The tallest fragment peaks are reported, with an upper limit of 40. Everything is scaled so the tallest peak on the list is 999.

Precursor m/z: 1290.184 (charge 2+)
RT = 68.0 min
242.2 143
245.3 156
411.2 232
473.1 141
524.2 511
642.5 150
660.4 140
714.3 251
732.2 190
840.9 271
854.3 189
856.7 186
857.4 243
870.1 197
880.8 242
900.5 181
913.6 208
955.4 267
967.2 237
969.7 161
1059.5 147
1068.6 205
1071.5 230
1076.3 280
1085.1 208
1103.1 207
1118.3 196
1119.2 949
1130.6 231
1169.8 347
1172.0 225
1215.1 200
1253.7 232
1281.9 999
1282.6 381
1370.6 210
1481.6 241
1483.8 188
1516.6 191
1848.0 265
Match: LKTPEYPNGREIIVICNDITYK - strong
PTMs: none
Chemical formula: C116H187N29O35S
Cleavages seen: 7 of 21
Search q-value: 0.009
From protein: acetyl-CoA carboxylase (LOC108715603, A0A1L8HZX3)
Measured neutral mass: 2578.353 Da
Matched peaks: 411.2 = y3, 524.2 = y4, 969.7 = y8, 1068.6 = y9, 1848.0 = y16, 1119.2 = y19^2, 1169.8 = y20^2, 242.2 = b2, 732.2 = b6, 1085.1 = b19^2, 714.3 = b6-H2O, 1483.8 = a13

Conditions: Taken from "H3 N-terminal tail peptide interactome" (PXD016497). In terms of species, the sample is from Xenopus laevis. Sample conditions: material: egg extract; extract: biotinylated H3.3 N-terminal tail peptide pull-down, streptavidin beads. Proteins were digested with trypsin. Setup: Orbitrap Fusion, HCD. Expect fragment mass errors of up to 0.5 m/z.